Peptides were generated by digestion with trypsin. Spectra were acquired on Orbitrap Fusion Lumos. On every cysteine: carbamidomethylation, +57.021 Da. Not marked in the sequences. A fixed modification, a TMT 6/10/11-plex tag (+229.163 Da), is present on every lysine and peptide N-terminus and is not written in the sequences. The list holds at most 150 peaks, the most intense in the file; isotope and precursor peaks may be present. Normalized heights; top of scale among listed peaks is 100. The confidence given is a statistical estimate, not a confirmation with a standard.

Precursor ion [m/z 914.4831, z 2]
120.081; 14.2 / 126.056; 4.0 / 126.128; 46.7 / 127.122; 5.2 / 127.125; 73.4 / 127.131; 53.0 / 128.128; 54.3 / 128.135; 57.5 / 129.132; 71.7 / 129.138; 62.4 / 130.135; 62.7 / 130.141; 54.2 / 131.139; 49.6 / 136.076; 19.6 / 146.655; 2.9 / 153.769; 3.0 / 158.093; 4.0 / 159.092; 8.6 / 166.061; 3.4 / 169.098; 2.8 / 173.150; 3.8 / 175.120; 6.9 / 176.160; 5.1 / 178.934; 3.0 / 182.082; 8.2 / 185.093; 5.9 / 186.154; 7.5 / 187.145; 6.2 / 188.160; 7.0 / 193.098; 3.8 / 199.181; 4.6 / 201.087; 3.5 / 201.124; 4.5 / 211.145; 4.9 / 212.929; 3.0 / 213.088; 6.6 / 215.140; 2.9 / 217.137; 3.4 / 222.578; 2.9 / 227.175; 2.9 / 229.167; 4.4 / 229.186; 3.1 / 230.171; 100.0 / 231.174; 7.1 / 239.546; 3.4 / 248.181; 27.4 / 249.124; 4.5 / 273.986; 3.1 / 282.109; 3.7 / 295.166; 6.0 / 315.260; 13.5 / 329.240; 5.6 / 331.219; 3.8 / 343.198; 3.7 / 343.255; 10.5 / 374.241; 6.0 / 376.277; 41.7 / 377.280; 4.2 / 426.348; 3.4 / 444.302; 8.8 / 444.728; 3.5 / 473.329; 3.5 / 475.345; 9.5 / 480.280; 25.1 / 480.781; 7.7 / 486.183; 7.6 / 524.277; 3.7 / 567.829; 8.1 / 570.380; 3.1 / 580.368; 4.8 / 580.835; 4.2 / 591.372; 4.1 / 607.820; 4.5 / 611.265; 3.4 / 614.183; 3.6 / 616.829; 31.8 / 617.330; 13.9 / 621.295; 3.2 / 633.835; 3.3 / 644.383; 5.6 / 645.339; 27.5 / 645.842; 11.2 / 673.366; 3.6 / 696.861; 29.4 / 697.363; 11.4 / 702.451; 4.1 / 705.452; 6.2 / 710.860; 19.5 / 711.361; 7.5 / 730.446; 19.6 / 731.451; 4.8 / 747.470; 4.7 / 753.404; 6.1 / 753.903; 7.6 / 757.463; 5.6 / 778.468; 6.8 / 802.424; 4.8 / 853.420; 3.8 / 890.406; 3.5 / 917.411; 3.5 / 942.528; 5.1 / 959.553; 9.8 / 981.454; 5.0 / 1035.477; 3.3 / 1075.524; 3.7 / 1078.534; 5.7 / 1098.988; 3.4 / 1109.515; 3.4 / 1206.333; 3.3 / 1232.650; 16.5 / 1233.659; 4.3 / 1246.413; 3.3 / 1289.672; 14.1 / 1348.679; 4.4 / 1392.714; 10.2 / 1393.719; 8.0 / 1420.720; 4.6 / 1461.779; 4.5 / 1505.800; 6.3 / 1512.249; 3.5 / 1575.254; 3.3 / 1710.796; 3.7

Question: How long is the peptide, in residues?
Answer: 14 residues in total.

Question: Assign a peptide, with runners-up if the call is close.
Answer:
#1 ITFRPDSADGMLLY, 0.99

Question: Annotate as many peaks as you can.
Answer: {"120.08": "imm F", "126.13": "reporter", "127.12": "reporter", "127.13": "reporter", "127.13": "reporter", "128.13": "reporter", "128.14": "reporter", "129.13": "reporter", "129.14": "reporter", "130.14": "reporter", "130.14": "reporter", "131.14": "reporter", "136.08": "imm Y", "182.08": "y1", "230.17": "whole tag", "231.17": "whole tag M+1", "295.17": "y2", "315.26": "a1", "343.26": "b1", "444.30": "b2", "486.18": "internal PDSAD", "591.37": "b3", "607.82": "b9-H2O++", "616.83": "b9++", "617.33": "b9++ M+1", "645.34": "b10++", "645.84": "b10++ M+1", "710.86": "b11++", "711.36": "b11++ M+1", "730.45": "b4-NH3", "731.45": "b4-NH3 M+1", "747.47": "b4", "942.53": "b6-NH3", "959.55": "b6", "1232.65": "b9", "1233.66": "b9 M+1", "1289.67": "b10", "1392.71": "a11", "1393.72": "a11 M+1", "1420.72": "b11"}

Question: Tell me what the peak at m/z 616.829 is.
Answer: That's b9++ at m/z 616.829, in other words the first 9 residues (ITFRPDSAD), charge 2+.

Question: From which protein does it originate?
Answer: Basement membrane-specific heparan sulfate proteoglycan core protein (Hspg2, Q05793), residues 3011 to 3024.